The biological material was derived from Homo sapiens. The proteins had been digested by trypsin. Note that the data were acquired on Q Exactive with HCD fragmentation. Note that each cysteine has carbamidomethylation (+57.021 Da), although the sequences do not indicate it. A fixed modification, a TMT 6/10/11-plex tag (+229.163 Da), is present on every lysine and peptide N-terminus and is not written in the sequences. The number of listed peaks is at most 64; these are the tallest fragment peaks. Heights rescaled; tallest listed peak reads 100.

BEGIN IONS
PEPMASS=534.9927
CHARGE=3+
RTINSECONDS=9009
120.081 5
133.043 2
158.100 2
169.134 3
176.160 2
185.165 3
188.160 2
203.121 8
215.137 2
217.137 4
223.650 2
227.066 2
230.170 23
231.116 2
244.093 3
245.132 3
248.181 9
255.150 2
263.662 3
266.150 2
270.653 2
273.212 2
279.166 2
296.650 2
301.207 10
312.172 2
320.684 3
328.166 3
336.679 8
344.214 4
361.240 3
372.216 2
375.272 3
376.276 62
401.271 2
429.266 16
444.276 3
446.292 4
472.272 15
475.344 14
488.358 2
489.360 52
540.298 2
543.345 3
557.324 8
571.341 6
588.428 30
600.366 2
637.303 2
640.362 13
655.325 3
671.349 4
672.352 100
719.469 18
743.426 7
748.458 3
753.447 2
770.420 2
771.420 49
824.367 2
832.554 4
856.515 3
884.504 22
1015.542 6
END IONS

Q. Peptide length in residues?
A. 10 amino acid residues.

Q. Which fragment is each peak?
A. y1+ = 376.276; y2+ = 489.360; y3+ = 588.428; y4+ = 719.469; y5+ = 832.554; b1+ = 301.207; b2+ = 429.266; b3+ = 557.324; b4+ = 672.352; b5+ = 771.420; b6+ = 884.504; b7+ = 1015.542; b3-NH3+ = 540.298; b4-NH3+ = 655.325; a1+ = 273.212; a2+ = 401.271; a5+ = 743.426; a6+ = 856.515; internal-MV-CO = 203.121; internal-IM-CO = 217.137; internal-MV = 231.116; internal-QD = 244.093; internal-IM = 245.132; intact tag = 230.170

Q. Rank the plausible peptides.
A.
1. AQQDVIMVLK (99%)

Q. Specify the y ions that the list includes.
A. y1, y2, y3, y4 and y5.

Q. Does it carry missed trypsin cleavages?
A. There are none.

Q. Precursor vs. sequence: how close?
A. Compared with the calculated m/z (534.9933), the error amounts to -1.1 ppm.